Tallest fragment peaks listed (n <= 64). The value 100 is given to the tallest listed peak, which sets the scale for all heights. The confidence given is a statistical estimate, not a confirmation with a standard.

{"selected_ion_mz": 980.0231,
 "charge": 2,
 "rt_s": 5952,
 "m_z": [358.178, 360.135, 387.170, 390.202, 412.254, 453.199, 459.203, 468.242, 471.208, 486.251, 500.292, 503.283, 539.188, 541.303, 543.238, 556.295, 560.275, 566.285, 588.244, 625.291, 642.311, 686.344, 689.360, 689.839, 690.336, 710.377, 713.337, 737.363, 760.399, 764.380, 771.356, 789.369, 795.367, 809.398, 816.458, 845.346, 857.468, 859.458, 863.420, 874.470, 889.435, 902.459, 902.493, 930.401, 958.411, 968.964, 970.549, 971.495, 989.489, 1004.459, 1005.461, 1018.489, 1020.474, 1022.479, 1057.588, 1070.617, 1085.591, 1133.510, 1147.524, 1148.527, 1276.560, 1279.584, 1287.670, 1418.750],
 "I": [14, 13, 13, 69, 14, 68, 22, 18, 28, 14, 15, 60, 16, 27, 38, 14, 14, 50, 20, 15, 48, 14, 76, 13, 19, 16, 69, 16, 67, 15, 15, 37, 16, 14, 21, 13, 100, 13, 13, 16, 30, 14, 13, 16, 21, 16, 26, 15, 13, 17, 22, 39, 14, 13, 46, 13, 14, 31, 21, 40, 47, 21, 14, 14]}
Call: GIENEVFLSLPC[+71.0371]ILNAR
Chance of being right: 90%
Modified residues: propionamide on C12 | Calculated monoisotopic mass: 1958.0295 Da | Error: +1.1 ppm | Share of listed intensity explained: 28% | Protein: L-lactate dehydrogenase B chain (LDHB, P07195) | Location: 283-299 | Specificity: one end was not made by the enzyme
Fragment assignments: 412.254 = int(ILNA), 543.238 = b5, 625.291 = b6-NH3, 642.311 = b6, 760.399 = y6, 771.356 = b7-H2O, 789.369 = b7, 857.468 = y7, 874.470 = a8, 902.459 = b8, 970.549 = y8, 971.495 = precursor-NH3²⁺, 989.489 = b9, 1057.588 = y9

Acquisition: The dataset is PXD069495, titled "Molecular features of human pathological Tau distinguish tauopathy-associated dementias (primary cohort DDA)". The sample derives from Homo sapiens. The sample: material: cerebral cortex; clinical group: chronic traumatic encephalopathy; extract: sarkosyl-insoluble fraction. Proteins were subjected to digestion with trypsin. Acquired on timsTOF Pro.